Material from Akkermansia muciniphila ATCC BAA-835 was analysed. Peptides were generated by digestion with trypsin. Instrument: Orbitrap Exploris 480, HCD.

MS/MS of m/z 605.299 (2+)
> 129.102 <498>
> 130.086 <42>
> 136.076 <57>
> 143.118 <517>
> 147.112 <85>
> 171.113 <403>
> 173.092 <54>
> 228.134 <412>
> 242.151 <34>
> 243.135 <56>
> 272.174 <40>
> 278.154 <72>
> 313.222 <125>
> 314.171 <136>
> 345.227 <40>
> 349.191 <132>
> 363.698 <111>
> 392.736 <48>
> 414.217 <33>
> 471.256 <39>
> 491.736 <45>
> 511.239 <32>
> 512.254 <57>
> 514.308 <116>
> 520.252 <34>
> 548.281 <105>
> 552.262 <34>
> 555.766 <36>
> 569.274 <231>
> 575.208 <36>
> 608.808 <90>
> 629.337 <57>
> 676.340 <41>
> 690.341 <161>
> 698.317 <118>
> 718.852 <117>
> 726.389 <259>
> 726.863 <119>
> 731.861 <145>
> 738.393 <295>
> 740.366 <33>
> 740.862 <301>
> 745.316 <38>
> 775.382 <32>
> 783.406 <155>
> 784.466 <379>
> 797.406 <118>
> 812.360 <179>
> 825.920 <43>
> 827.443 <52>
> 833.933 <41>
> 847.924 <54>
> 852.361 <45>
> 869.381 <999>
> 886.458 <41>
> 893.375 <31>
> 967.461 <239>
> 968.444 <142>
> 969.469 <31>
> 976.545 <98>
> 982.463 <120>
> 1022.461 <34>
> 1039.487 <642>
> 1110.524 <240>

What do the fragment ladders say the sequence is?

Precursor m/z 605.299 at 2+ works out to 1208.583 Da neutral mass.

Reading the y ions from the C-terminus, with water plus a proton (19.018) as the start:
y1 147.112: +128.094 = K
y2 278.154: +131.042 = M
y3 349.191: +71.037 = A
y4 512.254: +163.063 = Y
y5 569.274: +57.020 = G
y6 698.317: +129.043 = E
y7 812.360: +114.043 = N
y8 869.381: +57.021 = G
y9 982.463: +113.082 = L/I
y10 1039.487: +57.024 = G
y11 1110.524: +71.037 = A
End of the y ladder to MH+: 99.07 = V

b series, reading in from the N-terminus, initial value a proton (1.007):
b2 171.113: +170.106 = a gap that may be A + V, or G + L/I (this step gives no order)
b3 228.134: +57.021 = G

matched_peptide = VAGLGNEGYAMK; calculated_mass = 1208.586 Da. Note that the steps do not separate L from I.

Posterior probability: 0.99
Ion assignments:
129.102  y1-H2O
130.086  y1-NH3
136.076  imm Y
143.118  a2
147.112  y1
171.113  b2
228.134  b3
242.151  int(AGL)
278.154  y2
349.191  y3
491.736  y9 2+
511.239  y10-H2O 2+
512.254  y4
520.252  y10 2+
555.766  y11 2+
569.274  y5
698.317  y6
812.360  y7
852.361  y8-NH3
869.381  y8
982.463  y9
1022.461  y10-NH3
1039.487  y10
1110.524  y11